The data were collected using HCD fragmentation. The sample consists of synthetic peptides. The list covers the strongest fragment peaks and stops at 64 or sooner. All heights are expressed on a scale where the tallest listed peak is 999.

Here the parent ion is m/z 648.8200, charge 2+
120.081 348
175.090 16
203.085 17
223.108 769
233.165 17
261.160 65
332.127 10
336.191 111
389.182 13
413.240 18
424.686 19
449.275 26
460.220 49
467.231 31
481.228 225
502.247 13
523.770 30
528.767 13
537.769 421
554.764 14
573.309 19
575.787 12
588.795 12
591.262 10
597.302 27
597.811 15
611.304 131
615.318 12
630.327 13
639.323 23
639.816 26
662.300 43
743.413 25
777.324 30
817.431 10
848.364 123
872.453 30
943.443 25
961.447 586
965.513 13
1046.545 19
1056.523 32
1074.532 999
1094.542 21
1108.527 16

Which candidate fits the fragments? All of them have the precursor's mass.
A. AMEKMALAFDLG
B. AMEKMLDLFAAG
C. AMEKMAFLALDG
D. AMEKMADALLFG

The answer is D. Ion matches (b and y): 10 for A, 8 for B, 8 for C and 17 for D.

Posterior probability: 99%
Assigned peaks: 1074.532 -> b10, 223.108 -> y2, 961.447 -> b9, 537.769 -> b10++, 120.081 -> imm. F, 481.228 -> b9++, 611.304 -> b11++, 848.364 -> b8, 336.191 -> y3, 261.160 -> int(LF), 460.220 -> b4, 662.300 -> b6, 1056.523 -> b10-H2O, 777.324 -> b7, 639.816 -> parent-H2O++, 449.275 -> y4, 943.443 -> b9-H2O, 424.686 -> b8++, 413.240 -> int(DALL), 203.085 -> b2, 233.165 -> int(LF-CO), 175.090 -> a2, 528.767 -> b10-H2O++, 389.182 -> int(MEK), 965.513 -> y9, 591.262 -> b5, 332.127 -> b3